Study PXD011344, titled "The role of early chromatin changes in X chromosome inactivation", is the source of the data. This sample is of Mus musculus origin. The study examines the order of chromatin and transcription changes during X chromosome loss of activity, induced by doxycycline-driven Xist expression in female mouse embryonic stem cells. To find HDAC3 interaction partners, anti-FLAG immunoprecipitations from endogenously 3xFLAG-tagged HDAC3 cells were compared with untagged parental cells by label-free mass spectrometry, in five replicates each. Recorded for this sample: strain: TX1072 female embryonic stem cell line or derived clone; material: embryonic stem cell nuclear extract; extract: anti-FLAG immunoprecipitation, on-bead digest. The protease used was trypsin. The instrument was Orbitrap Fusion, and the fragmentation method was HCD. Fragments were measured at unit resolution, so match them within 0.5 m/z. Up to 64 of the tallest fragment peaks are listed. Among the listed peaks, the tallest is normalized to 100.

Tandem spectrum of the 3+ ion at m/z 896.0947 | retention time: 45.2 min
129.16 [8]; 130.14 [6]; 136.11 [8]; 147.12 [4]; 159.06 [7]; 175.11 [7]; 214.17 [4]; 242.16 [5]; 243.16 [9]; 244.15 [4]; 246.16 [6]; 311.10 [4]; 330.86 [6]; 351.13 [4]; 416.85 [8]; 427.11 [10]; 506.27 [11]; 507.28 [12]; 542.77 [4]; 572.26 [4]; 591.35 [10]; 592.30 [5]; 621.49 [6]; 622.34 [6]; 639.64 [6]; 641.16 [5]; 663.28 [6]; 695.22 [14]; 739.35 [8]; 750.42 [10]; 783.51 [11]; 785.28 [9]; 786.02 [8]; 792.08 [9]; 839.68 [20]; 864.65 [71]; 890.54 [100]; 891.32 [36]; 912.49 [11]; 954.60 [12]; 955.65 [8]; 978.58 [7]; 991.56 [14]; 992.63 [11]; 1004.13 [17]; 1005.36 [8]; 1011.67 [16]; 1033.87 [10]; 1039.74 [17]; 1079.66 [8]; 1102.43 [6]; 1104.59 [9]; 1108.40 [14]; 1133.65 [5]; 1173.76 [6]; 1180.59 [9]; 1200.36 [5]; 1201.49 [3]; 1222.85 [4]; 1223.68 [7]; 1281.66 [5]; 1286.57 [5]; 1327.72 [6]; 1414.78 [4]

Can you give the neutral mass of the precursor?
Neutral mass = 3 × (m/z − 1.00728) = 2685.262 Da.

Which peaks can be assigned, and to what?
175.11 -> y(1)+ +R; 507.28 -> y(4)+ +GQF; 750.42 -> y(6)+ +QD; 991.56 -> y(8)+ +LK; 1104.59 -> y(9)+ +I; 621.49 -> y(10)++ +H; 695.22 -> y(11)++ +F; 954.60 -> y(16)++; 1004.13 -> y(17)++ +V; 1039.74 -> y(18)++ +A; 1108.40 -> y(19)++ +H; 242.16 -> b(2)+ +QL; 792.08 -> b(14)++; 591.35 -> b(5)-H2O+; 663.28 -> b(6)-NH3+; 839.68 -> b(15)-H2O++; 214.17 -> a(2)+; 992.63 -> y(8)+ isotope

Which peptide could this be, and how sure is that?
QLTEHAVEGDCDFHILKQDGQFR
Confidence: firm
Runners-up: none close

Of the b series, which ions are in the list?
b2 and b14.

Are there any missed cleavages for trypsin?
Missed cleavages: 1; C-terminal to K17.

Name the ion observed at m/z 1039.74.
The peak at m/z 1039.74 is assigned to y(18)++, which represents the last 18 residues (AVEGDCDFHILKQDGQFR), charge 2+.

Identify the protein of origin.
Alpha-2-HS-glycoprotein (Ahsg, P29699), residues 104 to 126.